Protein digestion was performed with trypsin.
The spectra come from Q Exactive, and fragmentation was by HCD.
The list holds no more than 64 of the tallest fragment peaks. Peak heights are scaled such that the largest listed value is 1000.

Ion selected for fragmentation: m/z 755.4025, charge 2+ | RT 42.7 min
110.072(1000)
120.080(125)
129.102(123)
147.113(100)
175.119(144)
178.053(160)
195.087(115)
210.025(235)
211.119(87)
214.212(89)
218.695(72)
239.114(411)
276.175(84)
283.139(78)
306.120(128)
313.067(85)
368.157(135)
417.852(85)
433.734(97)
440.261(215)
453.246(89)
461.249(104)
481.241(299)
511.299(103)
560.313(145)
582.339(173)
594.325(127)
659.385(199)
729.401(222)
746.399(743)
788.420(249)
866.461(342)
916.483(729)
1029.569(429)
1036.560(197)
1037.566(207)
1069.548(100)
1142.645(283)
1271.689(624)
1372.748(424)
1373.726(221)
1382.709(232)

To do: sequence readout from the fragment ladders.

The precursor appears at m/z 755.4025 with charge 2+; its neutral mass is 1508.790 Da.

Series: y; read from: C-terminus; start: water plus a proton (19.018):
y1 175.119: +156.101 = R
y ion 461.249: +286.130 = an open gap
y ion 560.313: +99.064 = V
y ion 659.385: +99.072 = V
y ion 788.420: +129.035 = E
y ion 916.483: +128.063 = Q
y ion 1029.569: +113.086 = L/I
y ion 1142.645: +113.076 = L/I
y ion 1271.689: +129.044 = E
y ion 1372.748: +101.059 = T
MH+ - last y ion: 137.05 = H

From the N-terminus, the b series, with one proton (1.007) as its origin:
b2 239.114: +238.107 = a gap, perhaps H + T
b3 368.157: +129.043 = E
b4 481.241: +113.084 = L/I
b5 594.325: +113.084 = L/I

From these steps alone: HTELLQEVV[286.130 Da]R. Read L as L or I.

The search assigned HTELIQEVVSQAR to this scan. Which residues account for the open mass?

286.130: SQA, 286.128 by calculation
The peptide's calculated mass is 1508.795 Da.

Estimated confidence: 0.99
Annotation:
  175.12 y1
  461.25 y4
  560.31 y5
  659.39 y6
  788.42 y7
  916.48 y8
  1029.57 y9
  1142.65 y10
  1271.69 y11
  1372.75 y12
  239.11 b2
  368.16 b3
  481.24 b4
  594.33 b5
  211.12 a2
  453.25 a4
  746.40 p-H2O 2+
  110.07 H immonium